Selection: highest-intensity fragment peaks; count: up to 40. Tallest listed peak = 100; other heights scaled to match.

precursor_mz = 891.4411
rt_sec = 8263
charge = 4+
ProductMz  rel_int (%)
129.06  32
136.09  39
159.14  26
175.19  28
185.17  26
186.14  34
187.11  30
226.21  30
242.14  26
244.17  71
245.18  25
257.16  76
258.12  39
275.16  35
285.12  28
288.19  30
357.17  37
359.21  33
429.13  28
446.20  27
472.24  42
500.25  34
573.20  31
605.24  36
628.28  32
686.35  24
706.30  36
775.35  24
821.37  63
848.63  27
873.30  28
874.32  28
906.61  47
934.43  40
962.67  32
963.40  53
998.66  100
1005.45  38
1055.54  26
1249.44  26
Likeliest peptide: VSDTAATVTGYADTTIALDNSTFK[Methyl]ASATGLGGTDQK
Estimated confidence: 0.25
Other possibilities: VSDTAATVTGYADTTIALD[Methyl]NSTFKASATGLGGTDQK (confidence 0.10)
These differ only in where the modification sits.
Precursor neutral mass: 3561.735 Da
Assigned peaks (first sequence): y1-H2O = 129.06, imm. Y = 136.09, a2 = 159.14, y2-H2O = 257.16, y2 = 275.16, b3-NH3 = 285.12, a5 = 446.20, y6 = 605.24, b7-H2O = 628.28, y8 = 775.35, y18++ or y27+++ = 906.61, b19++ = 934.43, y19++ = 963.40, y20++ = 998.66, y21++ = 1055.54, y25++ = 1249.44

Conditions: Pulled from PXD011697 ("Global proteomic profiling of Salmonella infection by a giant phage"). Sample source (organism): Salmonella phage SPN3US. Experimental condition: material: cells; medium: M9CA medium with glucose. Digestion was done with trypsin. Run on Orbitrap Fusion Lumos. Expect fragment mass errors of up to 0.5 m/z.